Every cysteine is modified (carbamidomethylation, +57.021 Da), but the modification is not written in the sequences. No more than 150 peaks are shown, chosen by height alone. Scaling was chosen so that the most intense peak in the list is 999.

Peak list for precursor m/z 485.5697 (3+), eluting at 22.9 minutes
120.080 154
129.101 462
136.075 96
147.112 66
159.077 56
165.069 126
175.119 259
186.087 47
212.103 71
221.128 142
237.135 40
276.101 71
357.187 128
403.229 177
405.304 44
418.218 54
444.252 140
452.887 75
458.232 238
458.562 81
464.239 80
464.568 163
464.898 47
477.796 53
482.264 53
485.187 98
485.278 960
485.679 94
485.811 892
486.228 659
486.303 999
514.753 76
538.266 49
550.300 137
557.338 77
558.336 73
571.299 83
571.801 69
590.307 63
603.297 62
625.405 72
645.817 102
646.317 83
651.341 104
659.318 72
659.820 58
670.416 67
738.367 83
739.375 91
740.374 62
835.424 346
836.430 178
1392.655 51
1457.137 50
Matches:
* M(ox)QSEKPSTFLDR (prob. 0.99)
Calculated monoisotopic mass: 1453.6871 Da
Mass error: +0.1 ppm
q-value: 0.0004
Source protein: Transmembrane protein 201 homolog (samp-1, Q22747)
Position in protein: 85-96
Assigned peaks: 835.42 [y7], 175.12 [y1], 836.43 [y7 isotope], 403.23 [y3], 120.08 [imm F], 550.30 [y4], 651.34 [y5], 645.82 [y11-NH3++], 738.37 [y6], 646.32 [y11-NH3++ isotope], 464.24 [precursor-CH4SO+++], 212.10 [b2-CH4SO], 276.10 [b2], 590.31 [y10++], 418.22 [y7++], 482.26 [y8++], 538.27 [y9-NH3++]

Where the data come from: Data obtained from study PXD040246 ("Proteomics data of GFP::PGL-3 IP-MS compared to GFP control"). Sample: Caenorhabditis elegans. Sample conditions: material: embryos; treatment: heat stress (26 °C); extract: GFP-Trap immunoprecipitation. The digestion used trypsin. Fragment spectra were generated by HCD and measured on Orbitrap Exploris 480.